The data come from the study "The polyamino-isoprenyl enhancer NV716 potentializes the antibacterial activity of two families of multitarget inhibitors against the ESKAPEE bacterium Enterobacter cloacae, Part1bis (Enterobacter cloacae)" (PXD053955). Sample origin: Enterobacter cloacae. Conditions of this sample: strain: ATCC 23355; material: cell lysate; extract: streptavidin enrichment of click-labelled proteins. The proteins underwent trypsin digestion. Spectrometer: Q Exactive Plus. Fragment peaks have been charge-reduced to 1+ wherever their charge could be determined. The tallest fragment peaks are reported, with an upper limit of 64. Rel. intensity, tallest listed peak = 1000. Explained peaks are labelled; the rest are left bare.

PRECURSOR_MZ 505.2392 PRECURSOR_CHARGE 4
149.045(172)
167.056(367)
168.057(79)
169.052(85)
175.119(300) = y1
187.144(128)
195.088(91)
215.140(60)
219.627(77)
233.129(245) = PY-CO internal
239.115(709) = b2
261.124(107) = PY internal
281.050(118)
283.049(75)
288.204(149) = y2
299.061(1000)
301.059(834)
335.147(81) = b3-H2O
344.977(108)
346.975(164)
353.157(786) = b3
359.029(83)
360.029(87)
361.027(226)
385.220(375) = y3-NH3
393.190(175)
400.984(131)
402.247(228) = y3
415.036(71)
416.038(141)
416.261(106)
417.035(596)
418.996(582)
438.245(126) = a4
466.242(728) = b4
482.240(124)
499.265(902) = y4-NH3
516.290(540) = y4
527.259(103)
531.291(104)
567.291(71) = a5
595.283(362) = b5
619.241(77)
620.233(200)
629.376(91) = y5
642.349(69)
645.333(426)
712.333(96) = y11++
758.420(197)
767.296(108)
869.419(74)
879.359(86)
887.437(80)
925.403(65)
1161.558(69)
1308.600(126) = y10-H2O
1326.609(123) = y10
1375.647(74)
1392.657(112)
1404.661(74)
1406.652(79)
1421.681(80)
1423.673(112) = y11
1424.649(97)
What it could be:
1) THNLEPYFESFINNLR + an aluminium ion in place of three protons (+23.958 Da) (site open) (fairly high)
Species: Homo sapiens
Measured neutral mass: 2016.928 Da